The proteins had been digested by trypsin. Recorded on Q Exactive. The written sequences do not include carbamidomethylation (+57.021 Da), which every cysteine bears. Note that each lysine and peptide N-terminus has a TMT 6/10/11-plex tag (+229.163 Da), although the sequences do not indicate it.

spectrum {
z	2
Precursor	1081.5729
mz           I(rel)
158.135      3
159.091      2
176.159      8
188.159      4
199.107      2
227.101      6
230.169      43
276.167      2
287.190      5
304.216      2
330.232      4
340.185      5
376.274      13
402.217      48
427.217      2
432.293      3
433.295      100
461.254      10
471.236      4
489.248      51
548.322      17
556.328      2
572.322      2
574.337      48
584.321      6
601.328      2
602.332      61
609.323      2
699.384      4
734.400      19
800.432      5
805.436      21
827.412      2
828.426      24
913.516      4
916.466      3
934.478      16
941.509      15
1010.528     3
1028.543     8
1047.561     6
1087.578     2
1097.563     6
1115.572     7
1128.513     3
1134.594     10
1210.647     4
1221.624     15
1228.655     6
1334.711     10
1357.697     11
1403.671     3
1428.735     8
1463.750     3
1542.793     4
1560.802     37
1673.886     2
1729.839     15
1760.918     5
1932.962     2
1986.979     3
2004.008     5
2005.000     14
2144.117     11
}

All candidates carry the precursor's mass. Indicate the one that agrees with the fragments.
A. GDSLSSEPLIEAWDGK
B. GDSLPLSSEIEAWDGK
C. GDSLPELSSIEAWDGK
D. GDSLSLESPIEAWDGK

Chosen: C (GDSLPELSSIEAWDGK). b and y ions matched in the spectrum: 19 for A, 21 for B, 27 for C and 19 for D.

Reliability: 0.99
Peaks accounted for:
Imm-W: 159.09
int(PE-CO): 199.11
int(PE): 227.10
tag ion: 230.17
b1: 287.19
int(LPE): 340.19
y1: 376.27
b2: 402.22
int(SLPE): 427.22
y2: 433.30
a3: 461.25
b3-H2O: 471.24
b3: 489.25
y3: 548.32
a4: 574.34
b4-H2O: 584.32
b4: 602.33
b5: 699.38
y4: 734.40
a6: 800.43
y5: 805.44
b6: 828.43
a7: 913.52
y6-H2O: 916.47
y6: 934.48
b7: 941.51
b8-H2O: 1010.53
b8: 1028.54
y7: 1047.56
a9: 1087.58
b9-H2O: 1097.56
b9: 1115.57
y8: 1134.59
b10-H2O: 1210.65
y9: 1221.62
b10: 1228.66
y10: 1334.71
b11: 1357.70
b12: 1428.74
y11: 1463.75
y12-H2O: 1542.79
y12: 1560.80
y13: 1673.89
b14: 1729.84
y14: 1760.92